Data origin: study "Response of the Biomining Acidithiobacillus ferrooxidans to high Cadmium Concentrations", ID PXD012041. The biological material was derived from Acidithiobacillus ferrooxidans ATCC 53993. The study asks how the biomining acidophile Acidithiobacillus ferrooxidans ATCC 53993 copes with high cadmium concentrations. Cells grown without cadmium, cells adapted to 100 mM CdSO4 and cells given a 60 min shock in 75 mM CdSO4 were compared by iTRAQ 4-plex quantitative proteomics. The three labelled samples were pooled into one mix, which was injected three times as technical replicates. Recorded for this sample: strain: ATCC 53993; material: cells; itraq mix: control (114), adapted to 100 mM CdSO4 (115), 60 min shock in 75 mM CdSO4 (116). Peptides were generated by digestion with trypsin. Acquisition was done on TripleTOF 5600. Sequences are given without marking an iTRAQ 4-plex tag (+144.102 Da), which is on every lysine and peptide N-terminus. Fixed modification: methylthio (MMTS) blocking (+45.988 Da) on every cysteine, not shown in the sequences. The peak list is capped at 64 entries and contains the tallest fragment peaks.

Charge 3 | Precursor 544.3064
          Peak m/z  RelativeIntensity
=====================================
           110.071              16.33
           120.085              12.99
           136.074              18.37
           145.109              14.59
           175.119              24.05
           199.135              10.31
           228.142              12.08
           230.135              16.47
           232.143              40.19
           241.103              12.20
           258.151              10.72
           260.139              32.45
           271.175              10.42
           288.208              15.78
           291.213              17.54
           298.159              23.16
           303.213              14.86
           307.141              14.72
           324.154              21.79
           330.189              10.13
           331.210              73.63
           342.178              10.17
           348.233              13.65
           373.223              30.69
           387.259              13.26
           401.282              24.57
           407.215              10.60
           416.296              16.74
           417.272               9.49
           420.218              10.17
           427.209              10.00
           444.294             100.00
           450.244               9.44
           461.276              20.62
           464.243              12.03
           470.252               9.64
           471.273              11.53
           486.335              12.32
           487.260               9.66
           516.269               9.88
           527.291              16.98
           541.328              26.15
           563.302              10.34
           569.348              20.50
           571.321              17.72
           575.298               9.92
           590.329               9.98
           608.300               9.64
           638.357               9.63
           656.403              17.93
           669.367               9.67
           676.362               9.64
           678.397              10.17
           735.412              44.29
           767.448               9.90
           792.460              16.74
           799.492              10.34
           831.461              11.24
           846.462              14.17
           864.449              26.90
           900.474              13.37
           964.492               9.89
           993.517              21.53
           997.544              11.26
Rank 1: SVIPPEEGGGYIIR (confidence 0.99)
Chemical formula: C71[13C]3H119N18[15N]O22
Calculated mass: 1629.8848 Da
Mass error: +7.7 ppm
Matched intensity: 44%
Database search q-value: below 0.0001
Taxon: Acidithiobacillus ferrooxidans
Labelled peaks: imm(Y) 136.074, whole tag 145.109, y1 175.119, b1 232.143, y2-NH3 271.175, y2 288.208, a2 303.213, internal PPE 324.154, b2 331.210, y3 401.282, a3 416.296, b3 444.294, y6 678.397, y7 735.412, b6 767.448, y8-H2O 846.462, y8 864.449, y9 993.517